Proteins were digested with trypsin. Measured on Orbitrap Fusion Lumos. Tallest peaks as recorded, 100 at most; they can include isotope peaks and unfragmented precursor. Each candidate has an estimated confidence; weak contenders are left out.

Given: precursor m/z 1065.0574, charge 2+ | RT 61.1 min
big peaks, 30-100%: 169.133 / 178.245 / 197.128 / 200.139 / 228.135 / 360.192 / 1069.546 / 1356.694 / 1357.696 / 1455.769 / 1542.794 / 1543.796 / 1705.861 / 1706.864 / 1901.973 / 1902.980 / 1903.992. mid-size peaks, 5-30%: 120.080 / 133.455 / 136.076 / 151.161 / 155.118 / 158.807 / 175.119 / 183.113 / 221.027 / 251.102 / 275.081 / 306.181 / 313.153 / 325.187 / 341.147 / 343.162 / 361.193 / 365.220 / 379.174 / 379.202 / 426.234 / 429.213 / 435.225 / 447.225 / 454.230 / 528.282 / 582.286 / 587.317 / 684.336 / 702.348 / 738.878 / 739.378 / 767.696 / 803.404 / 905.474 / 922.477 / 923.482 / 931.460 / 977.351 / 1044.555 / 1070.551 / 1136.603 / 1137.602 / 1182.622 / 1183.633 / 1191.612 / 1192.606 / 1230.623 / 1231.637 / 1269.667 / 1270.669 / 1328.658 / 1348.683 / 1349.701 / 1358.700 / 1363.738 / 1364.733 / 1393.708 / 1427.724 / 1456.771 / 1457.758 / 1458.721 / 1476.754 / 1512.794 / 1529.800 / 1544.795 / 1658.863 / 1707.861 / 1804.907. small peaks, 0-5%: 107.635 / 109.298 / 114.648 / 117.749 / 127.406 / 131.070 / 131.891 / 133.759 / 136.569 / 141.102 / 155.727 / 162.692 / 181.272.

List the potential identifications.
NIPVYSVSSIFRPDQIFF
Probability: 99%
Could also be: -

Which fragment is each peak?
y2 313.15, y3 426.23, y7 922.48, y8 1069.55, y9 1182.62, y10 1269.67, y11 1356.69, y12 1455.77, y13 1542.79, y14 1705.86, y15 1804.91, y16 1901.97, b2 228.14, b3 325.19, b5 587.32, b12 1363.74, a2 200.14, internal PV-CO 169.13, internal PV 197.13, internal YS 251.10, internal PDQ 341.15, internal PVY 360.19, internal SSIF 435.23, internal PVYS 447.23, internal PDQI 454.23, imm F 120.08, imm Y 136.08, internal PVY iso1 361.19, y7 iso1 923.48, y8 iso1 1070.55, y9 iso1 1183.63, y10 iso1 1270.67, y11 iso1 1357.70, y11 iso2 1358.70, b12 iso1 1364.73, y12 iso1 1456.77, y13 iso1 1543.80, y13 iso2 1544.80, y14 iso1 1706.86, y14 iso2 1707.86, y16 iso1 1902.98, y16 iso2 1903.99

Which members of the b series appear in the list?
b2, b3, b5 and b12.

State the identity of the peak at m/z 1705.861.
The peak at m/z 1705.861 comes from y14, that is, the last 14 residues (YSVSSIFRPDQIFF), charge 1+.